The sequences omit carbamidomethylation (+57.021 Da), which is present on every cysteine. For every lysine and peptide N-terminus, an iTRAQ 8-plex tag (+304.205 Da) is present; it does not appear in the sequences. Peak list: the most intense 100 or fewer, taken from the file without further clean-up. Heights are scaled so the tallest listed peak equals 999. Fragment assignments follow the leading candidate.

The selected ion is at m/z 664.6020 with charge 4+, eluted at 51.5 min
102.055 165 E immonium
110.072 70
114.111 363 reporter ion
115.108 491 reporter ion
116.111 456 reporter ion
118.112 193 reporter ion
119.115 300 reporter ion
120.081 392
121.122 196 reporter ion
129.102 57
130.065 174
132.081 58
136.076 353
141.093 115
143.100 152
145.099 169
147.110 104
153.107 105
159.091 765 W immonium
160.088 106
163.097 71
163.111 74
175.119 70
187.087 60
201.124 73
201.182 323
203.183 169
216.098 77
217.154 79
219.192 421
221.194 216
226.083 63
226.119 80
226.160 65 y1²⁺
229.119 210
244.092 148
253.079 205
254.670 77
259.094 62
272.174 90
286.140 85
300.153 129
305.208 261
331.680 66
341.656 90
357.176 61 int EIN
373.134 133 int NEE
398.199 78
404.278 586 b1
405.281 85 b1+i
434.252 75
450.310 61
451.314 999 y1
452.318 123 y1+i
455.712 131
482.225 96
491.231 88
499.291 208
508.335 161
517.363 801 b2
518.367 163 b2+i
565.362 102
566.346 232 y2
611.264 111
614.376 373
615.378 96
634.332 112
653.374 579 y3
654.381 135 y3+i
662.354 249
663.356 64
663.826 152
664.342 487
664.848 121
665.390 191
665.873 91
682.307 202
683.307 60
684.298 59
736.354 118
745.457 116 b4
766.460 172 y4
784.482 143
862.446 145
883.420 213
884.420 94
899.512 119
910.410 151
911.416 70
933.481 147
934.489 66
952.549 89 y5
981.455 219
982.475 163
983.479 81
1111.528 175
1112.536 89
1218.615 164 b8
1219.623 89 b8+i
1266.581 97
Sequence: VLPMTNEEINEEWLSDK (very strong, 99%)
Mods: only the fixed ones
Chemical formula: C103[13C]14H187N27[15N]2O38S
Matched intensity: 42%
Cleavages seen: 9 of 16
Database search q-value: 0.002
Source protein: NADH-ubiquinone oxidoreductase 75 kDa subunit, mitochondrial (C7M84_016367, A0A423SNE0)
Protein's organism: Penaeus vannamei
Observed mass: 2654.379 Da
Residues the ladder does not order: P3-M4, T5-E8, I9-E12

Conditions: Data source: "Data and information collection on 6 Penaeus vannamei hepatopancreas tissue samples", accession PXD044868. Origin (species): Penaeus vannamei. The sample: material: hepatopancreas; treatment: white spot syndrome virus infection; time: 12 h post infection. Digestion was done with trypsin. Instrument used: Q Exactive HF.